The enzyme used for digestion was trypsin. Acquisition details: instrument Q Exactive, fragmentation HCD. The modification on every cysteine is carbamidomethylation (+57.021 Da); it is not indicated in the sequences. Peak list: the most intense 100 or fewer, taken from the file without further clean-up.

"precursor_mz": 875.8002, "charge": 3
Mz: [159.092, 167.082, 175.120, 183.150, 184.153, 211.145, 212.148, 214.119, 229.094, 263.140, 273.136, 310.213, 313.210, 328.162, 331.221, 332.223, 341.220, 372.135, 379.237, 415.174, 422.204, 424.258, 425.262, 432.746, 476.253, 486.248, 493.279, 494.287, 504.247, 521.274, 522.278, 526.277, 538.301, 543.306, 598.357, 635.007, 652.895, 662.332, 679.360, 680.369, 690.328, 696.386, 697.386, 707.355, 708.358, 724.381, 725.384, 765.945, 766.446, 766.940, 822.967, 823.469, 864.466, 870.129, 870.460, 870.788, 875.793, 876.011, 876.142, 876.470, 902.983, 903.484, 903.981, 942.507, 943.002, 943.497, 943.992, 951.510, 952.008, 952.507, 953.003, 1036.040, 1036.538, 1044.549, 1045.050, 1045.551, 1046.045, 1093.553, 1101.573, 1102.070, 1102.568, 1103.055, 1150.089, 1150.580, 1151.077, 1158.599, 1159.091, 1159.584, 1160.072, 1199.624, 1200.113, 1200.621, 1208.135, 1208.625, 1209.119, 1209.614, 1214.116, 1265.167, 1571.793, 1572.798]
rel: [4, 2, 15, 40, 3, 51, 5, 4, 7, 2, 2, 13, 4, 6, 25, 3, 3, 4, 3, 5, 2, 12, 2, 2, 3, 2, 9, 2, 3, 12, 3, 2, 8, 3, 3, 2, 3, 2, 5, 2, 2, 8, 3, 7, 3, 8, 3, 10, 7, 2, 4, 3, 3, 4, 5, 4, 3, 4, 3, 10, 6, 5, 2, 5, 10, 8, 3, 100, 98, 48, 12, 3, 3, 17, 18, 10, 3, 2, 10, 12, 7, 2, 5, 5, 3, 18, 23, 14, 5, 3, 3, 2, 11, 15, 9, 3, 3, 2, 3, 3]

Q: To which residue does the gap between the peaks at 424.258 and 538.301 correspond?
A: The difference is 114.043, which corresponds to asparagine (N), residue mass 114.043.

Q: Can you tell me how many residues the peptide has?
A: Length: 22 residues.

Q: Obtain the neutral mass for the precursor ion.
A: 2624.379 Da [(m/z − 1.00728) × 3].

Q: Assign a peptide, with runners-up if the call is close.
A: PLVNNWPCNPELTLIAHLPDRR (very high, 99%)

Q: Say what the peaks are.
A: y1 = 175.12; y2 = 331.22; y4 = 543.31; y7^2+ = 432.75; y11^2+ = 652.90; y13^2+ = 765.95; y14^2+ = 822.97; y15^2+ = 902.98; y16^2+ = 951.51; y17^2+ = 1044.55; y18^2+ = 1101.57; y19^2+ = 1158.60; y20^2+ = 1208.14; b2 = 211.15; b3 = 310.21; b4 = 424.26; b5 = 538.30; b6 = 724.38; y2-18 = 313.21; y4-17 = 526.28; y16-18^2+ = 942.51; y16-17^2+ = 943.00; y17-17^2+ = 1036.04; y19-17^2+ = 1150.09; y20-17^2+ = 1199.62; b5-17 = 521.27; b6-17 = 707.36; a2 = 183.15; a6 = 696.39; precursor-17^3+ = 870.13; internal-VN = 214.12; internal-NN = 229.09; internal-VNN = 328.16; internal-PCN = 372.14; internal-NNW = 415.17; Imm-W = 159.09; a2 isotope = 184.15; b2 isotope = 212.15; y2 isotope = 332.22; b4 isotope = 425.26; b5-17 isotope = 522.28; a6 isotope = 697.39; b6-17 isotope = 708.36; b6 isotope = 725.38; y13^2+ isotope = 766.45; y14^2+ isotope = 823.47; precursor-17^3+ isotope = 870.46; precursor-17^3+ 2nd isotope = 870.79; y15^2+ isotope = 903.48; y15^2+ 2nd isotope = 903.98; y16-17^2+ isotope = 943.50; y16-17^2+ 2nd isotope = 943.99; y16^2+ isotope = 952.01; y16^2+ 2nd isotope = 952.51; y16^2+ 3rd isotope = 953.00; y17-17^2+ isotope = 1036.54; y17^2+ isotope = 1045.05; y17^2+ 2nd isotope = 1045.55; y17^2+ 3rd isotope = 1046.05; y18^2+ isotope = 1102.07; y18^2+ 2nd isotope = 1102.57; y19-17^2+ isotope = 1150.58; y19-17^2+ 2nd isotope = 1151.08; y19^2+ isotope = 1159.09; y19^2+ 2nd isotope = 1159.58

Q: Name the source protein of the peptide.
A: Phosphoenolpyruvate carboxykinase, cytosolic [GTP] (PCK1, P35558), residues 205 to 226.